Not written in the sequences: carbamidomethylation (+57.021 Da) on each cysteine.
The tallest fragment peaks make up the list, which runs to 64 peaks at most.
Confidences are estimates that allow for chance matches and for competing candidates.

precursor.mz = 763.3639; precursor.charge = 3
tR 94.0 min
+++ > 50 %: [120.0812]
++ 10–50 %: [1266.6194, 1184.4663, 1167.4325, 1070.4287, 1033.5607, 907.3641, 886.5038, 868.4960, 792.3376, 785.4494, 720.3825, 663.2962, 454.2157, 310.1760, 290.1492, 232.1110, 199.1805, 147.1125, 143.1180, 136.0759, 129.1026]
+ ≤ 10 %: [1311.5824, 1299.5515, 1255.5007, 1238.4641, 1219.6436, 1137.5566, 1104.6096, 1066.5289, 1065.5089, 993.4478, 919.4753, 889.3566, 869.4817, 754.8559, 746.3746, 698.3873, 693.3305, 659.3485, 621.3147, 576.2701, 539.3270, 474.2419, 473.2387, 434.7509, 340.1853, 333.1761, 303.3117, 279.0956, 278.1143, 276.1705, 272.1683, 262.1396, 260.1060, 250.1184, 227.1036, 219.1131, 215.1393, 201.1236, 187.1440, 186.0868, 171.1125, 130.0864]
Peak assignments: y1 +K 147.1125, y2 +D 262.1396, y3 +A 333.1761, y6 +SNE 663.2962, y7 +E 792.3376, y8 +D 907.3641, y9 +Y 1070.4287, y10 +N 1184.4663, y11 +A 1255.5007, b2 +GI 171.1125, b5++ +FKP 272.1683, b7 +EL 785.4494, b8 +T 886.5038, b9 +F 1033.5607, b10 +A 1104.6096, y1-H2O 129.1026, y1-NH3 130.0864, y8-H2O 889.3566, y10-NH3 1167.4325, b8-H2O 868.4960, b8-NH3 869.4817, b8-H2O++ 434.7509, a2 143.1180, int. AN 186.0868, int. LT-CO 187.1440, int. LT 215.1393, int. FA 219.1131, int. PE 227.1036, int. NY-CO 250.1184, int. FK 276.1705, int. NY 278.1143, int. YD 279.0956, int. PEL 340.1853, immonium F 120.0812, immonium Y 136.0759
Interpretation: GIFKPELTFANYDESNEADK
Probability correct: 99%
Other candidates: -
Formula: C102H150N24O36
Calculated mass: 2287.0645 Da
Precursor error: +2.4 ppm
Backbone bonds with an ion: 13 of 19
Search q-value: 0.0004

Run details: The sample was digested using trypsin. Fragmentation: HCD.